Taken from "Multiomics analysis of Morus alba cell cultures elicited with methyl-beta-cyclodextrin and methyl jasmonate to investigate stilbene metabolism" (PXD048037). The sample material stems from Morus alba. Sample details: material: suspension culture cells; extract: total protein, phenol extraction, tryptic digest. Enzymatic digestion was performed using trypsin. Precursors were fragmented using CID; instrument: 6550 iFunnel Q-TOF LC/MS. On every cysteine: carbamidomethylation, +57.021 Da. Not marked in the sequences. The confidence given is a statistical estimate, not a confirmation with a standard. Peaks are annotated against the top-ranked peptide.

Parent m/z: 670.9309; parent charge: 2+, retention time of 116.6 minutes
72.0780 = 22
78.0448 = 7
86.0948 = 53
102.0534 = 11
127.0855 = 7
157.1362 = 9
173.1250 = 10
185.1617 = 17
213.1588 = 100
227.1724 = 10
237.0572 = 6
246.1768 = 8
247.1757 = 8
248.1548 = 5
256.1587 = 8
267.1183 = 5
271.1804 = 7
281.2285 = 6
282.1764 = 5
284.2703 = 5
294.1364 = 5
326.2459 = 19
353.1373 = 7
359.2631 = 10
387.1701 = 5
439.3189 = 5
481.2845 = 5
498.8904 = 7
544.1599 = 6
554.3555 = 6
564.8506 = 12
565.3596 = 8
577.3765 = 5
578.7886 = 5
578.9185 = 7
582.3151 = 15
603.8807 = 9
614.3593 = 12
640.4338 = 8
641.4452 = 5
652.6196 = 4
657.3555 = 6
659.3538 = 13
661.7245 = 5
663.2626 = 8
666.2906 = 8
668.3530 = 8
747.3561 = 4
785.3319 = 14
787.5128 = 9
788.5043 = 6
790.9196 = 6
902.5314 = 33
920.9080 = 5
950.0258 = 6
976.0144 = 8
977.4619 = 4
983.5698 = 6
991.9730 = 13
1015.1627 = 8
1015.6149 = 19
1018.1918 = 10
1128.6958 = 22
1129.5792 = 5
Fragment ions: {"y_2+": 246.1768, "y_3+": 359.2631, "y_6+": 640.4338, "y_7+": 787.5128, "y_8+": 902.5314, "y_9+": 1015.6149, "y_10+": 1128.6958, "y_10++": 564.8506, "b_2+": 213.1588, "b_3+": 326.2459, "b_5+": 554.3555, "a_2+": 185.1617, "internal LL": 227.1724, "V immonium": 72.0780, "L/I immonium": 86.0948}
Sequence: IVLLDFPALLVK
ID confidence: confident, 99%
PTMs: none | Formula: C67H113N13O15 | Theoretical neutral mass: 1339.8479 Da | Explained intensity: 50% | Backbone bonds with an ion: 7 of 11 | Source protein: Stress-response A/B barrel domain-containing protein (L484_008983, W9R3D6) | Neutral mass: 1339.847 Da | Order taken from the database: I1-V2, P7-L9, V11-K12